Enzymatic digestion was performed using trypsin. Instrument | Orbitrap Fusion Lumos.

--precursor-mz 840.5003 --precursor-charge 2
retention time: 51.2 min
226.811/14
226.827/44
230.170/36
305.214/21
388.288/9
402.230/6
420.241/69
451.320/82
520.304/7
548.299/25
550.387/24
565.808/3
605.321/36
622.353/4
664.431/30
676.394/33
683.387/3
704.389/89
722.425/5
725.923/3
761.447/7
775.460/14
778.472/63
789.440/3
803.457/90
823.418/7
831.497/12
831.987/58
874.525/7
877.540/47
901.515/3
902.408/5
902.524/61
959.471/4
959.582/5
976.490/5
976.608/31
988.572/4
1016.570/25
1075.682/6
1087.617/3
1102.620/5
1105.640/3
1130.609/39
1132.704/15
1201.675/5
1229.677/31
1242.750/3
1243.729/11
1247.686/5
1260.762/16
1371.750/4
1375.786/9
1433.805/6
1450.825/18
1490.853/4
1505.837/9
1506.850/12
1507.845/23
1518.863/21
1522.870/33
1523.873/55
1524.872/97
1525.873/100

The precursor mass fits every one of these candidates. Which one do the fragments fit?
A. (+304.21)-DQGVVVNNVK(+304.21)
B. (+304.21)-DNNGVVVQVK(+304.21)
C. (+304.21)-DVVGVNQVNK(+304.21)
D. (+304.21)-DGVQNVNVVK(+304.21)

Answer: A

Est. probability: 99%
Fragment ions: y1 = 451.320, y2 = 550.387, y3 = 664.431, y4 = 778.472, y5 = 877.540, y6 = 976.608, y7 = 1075.682, y8 = 1132.704, y9 = 1260.762, b1 = 420.241, b2 = 548.299, b3 = 605.321, b4 = 704.389, b5 = 803.457, b6 = 902.524, b7 = 1016.570, b8 = 1130.609, b9 = 1229.677, y4-NH3 = 761.447, y6-NH3 = 959.582, y9-NH3 = 1243.729, a2 = 520.304, a4 = 676.394, a5 = 775.460, a6 = 874.525, a7 = 988.572, a8 = 1102.620, precursor-H2O^2 = 831.497, precursor-NH3^2 = 831.987, whole tag = 305.214